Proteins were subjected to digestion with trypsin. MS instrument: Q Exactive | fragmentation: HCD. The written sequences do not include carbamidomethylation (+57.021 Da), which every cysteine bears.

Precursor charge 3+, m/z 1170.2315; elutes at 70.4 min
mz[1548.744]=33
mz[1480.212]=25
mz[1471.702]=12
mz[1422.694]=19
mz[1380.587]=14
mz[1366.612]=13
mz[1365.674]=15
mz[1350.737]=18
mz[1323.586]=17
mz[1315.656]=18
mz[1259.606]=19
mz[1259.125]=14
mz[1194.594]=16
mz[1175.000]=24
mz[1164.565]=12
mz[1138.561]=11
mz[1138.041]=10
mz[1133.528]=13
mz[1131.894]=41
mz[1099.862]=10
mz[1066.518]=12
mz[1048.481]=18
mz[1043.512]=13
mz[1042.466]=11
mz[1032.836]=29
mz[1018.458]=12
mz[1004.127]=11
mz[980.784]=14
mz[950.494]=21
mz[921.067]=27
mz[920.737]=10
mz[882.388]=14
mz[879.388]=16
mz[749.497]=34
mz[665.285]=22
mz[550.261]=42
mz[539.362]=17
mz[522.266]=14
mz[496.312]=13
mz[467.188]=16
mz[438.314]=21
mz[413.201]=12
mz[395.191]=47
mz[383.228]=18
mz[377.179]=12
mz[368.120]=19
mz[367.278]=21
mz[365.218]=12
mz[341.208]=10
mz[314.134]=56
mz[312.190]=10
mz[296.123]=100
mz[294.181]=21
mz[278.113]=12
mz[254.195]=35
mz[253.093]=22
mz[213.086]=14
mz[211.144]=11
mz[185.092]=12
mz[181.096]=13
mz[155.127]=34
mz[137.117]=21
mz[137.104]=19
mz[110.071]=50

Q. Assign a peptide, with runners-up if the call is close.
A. DPTVHDDVLELEMDELNR[Label:13C(6)15N(4)]HECMAPLTALVK[Label:13C(6)15N(2)]
Certainty: very high, 99%

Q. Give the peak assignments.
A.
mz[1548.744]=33 y26^2
mz[1480.212]=25 y25^2
mz[1471.702]=12 y25-17^2
mz[1422.694]=19 y24^2
mz[1380.587]=14 b23^2
mz[1366.612]=13 none
mz[1365.674]=15 none
mz[1350.737]=18 none
mz[1323.586]=17 none
mz[1315.656]=18 y22^2
mz[1259.606]=19 none
mz[1259.125]=14 y21^2
mz[1194.594]=16 y20^2
mz[1175.000]=24 none
mz[1164.565]=12 precursor-17^3
mz[1138.561]=11 none
mz[1138.041]=10 y19^2
mz[1133.528]=13 none
mz[1131.894]=41 y29^3
mz[1099.862]=10 none
mz[1066.518]=12 none
mz[1048.481]=18 none
mz[1043.512]=13 none
mz[1042.466]=11 none
mz[1032.836]=29 none
mz[1018.458]=12 none
mz[1004.127]=11 none
mz[980.784]=14 none
mz[950.494]=21 y16^2
mz[921.067]=27 none
mz[920.737]=10 none
mz[882.388]=14 none
mz[879.388]=16 b8
mz[749.497]=34 y7
mz[665.285]=22 b6
mz[550.261]=42 b5
mz[539.362]=17 y5
mz[522.266]=14 a5
mz[496.312]=13 int PLTAL
mz[467.188]=16 int VHDD
mz[438.314]=21 y4
mz[413.201]=12 b4
mz[395.191]=47 b4-18
mz[383.228]=18 int APLT
mz[377.179]=12 none
mz[368.120]=19 int HDD
mz[367.278]=21 y3
mz[365.218]=12 none
mz[341.208]=10 none
mz[314.134]=56 b3
mz[312.190]=10 int PLT
mz[296.123]=100 b3-18
mz[294.181]=21 int PLT-18
mz[278.113]=12 none
mz[254.195]=35 y2
mz[253.093]=22 int HD
mz[213.086]=14 b2
mz[211.144]=11 int PL
mz[185.092]=12 a2
mz[181.096]=13 none
mz[155.127]=34 y1
mz[137.117]=21 y1-18
mz[137.104]=19 none
mz[110.071]=50 H immonium